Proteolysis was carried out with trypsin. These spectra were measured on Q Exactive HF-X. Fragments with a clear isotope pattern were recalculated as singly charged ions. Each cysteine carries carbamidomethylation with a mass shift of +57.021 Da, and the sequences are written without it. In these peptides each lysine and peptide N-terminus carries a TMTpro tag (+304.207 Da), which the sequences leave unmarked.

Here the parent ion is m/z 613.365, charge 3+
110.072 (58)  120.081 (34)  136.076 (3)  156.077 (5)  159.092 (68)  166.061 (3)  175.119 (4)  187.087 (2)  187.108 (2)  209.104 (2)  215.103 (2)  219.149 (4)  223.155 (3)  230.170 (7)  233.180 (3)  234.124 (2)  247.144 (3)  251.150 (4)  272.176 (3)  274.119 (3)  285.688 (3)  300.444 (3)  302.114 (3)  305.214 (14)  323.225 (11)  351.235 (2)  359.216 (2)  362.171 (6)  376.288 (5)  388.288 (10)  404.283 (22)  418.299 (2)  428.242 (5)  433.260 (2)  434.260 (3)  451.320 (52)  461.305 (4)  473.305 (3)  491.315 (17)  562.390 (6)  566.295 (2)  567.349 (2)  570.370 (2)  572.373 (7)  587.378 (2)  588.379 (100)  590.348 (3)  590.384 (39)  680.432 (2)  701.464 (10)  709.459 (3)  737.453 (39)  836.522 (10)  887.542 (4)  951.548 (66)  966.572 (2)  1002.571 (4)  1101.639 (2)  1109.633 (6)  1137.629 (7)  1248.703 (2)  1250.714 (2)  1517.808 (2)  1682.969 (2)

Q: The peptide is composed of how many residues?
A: The peptide is 10 residues long.

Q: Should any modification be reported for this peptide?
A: No reportable modification.

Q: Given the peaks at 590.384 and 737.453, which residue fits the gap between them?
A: Spacing 147.069 -> phenylalanine (F), residue mass 147.068.

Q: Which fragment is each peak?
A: 451.320 (y1) | 588.379 (y2) | 701.464 (y3) | 351.235 (y3^2+) | 887.542 (y4) | 1002.571 (y5) | 1101.639 (y6) | 1248.703 (y7) | 404.283 (b1) | 491.315 (b2) | 590.384 (b3) | 737.453 (b4) | 836.522 (b5) | 951.548 (b6) | 1137.629 (b7) | 1250.714 (b8) | 570.370 (y2-18) | 473.305 (b2-18) | 572.373 (b3-18) | 376.288 (a1) | 562.390 (a3) | 709.459 (a4) | 1109.633 (a7) | 187.108 (internal-SV) | 215.103 (internal-VD) | 219.149 (internal-VF-28) | 223.155 (internal-IH-28) | 247.144 (internal-VF) | 251.150 (internal-IH) | 274.119 (internal-DW-28) | 302.114 (internal-DW) | 362.171 (internal-FVD) | 110.072 (imm H) | 120.081 (imm F) | 159.092 (imm W) | 305.214 (intact tag)

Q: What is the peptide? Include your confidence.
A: VSVFVDWIHK 0.99

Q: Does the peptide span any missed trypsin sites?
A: The peptide contains none.

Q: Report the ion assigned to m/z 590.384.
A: The signal at m/z 590.384 corresponds to b3, namely the first 3 residues (VSV), charge 1+.

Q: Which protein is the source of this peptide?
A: Putative macrophage stimulating 1-like protein (MST1L, Q2TV78), residues 701 to 710; it is shared, with other genes numbering 1.